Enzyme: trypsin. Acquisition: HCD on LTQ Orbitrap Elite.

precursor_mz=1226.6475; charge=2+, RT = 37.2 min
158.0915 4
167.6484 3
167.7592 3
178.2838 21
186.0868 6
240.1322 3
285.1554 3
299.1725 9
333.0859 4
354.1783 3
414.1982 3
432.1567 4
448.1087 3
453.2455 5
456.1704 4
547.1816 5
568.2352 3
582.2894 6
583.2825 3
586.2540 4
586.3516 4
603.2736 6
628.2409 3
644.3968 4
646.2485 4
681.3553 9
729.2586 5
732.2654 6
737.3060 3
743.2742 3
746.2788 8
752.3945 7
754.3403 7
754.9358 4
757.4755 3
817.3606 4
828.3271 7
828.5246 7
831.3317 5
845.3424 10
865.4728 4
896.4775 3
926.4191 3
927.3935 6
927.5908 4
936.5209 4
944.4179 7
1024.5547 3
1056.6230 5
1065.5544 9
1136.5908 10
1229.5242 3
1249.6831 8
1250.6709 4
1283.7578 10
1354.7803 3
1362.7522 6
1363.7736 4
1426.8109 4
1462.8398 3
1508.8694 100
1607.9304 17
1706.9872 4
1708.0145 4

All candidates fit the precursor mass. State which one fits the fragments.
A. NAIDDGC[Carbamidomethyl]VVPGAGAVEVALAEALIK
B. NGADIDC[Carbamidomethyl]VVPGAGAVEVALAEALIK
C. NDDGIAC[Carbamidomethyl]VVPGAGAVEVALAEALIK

Answer: A
Match counts for b and y ions: 18 for A, 15 for B and 15 for C.

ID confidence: 0.90
Peaks accounted for: 158.0915 (a2), 186.0868 (b2), 299.1725 (b3), 333.0859 (internal DGC[Carbamidomethyl]), 354.1783 (internal PGAGA), 414.1982 (b4), 432.1567 (internal DGC[Carbamidomethyl]V), 453.2455 (internal PGAGAV), 568.2352 (b6-18), 586.2540 (b6), 644.3968 (y6), 729.2586 (b7-17), 746.2788 (b7), 754.9358 (y16^2), 757.4755 (y7), 828.3271 (b8-17), 828.5246 (y8), 845.3424 (b8), 926.4191 (b9-18), 927.3935 (b9-17), 927.5908 (y9), 944.4179 (b9), 1056.6230 (y10), 1283.7578 (y13), 1354.7803 (y14), 1508.8694 (y16), 1607.9304 (y17), 1706.9872 (y18)